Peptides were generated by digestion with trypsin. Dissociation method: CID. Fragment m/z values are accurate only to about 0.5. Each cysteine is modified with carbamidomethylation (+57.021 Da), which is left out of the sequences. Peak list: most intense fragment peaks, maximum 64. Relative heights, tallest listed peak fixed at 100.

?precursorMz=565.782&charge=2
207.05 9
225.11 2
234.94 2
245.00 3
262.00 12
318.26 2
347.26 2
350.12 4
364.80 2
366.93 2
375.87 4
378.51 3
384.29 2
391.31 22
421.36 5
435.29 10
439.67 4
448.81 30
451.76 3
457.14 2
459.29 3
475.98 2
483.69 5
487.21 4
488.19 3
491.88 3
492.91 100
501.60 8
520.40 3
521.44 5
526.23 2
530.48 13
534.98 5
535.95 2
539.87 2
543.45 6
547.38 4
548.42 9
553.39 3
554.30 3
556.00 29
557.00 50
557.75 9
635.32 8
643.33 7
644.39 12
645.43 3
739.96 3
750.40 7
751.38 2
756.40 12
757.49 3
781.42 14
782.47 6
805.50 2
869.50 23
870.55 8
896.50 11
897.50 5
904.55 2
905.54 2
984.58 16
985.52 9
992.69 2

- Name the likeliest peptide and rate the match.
  AYDHRILDQ
Estimated probability: 0.99
Could also be: none in contention

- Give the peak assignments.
  207.05 → a2
262.00 → y2
350.12 → b3
391.31 → y6++
435.29 → b7++
448.81 → y7++
487.21 → b4
492.91 → b8++
530.48 → y8++
557.00 → precursor-H2O++
557.75 → precursor-NH3++
643.33 → b5
644.39 → y5
645.43 → y5 isotope
756.40 → b6
757.49 → b6 isotope
781.42 → y6
782.47 → y6 isotope
869.50 → b7
870.55 → b7 isotope
896.50 → y7
897.50 → y7 isotope
984.58 → b8
985.52 → b8 isotope

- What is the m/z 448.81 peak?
  Ion y7++ is the peak at m/z 448.81: the last 7 residues (DHRILDQ), charge 2+.

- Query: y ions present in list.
  y2, y5, y6, y7 and y8.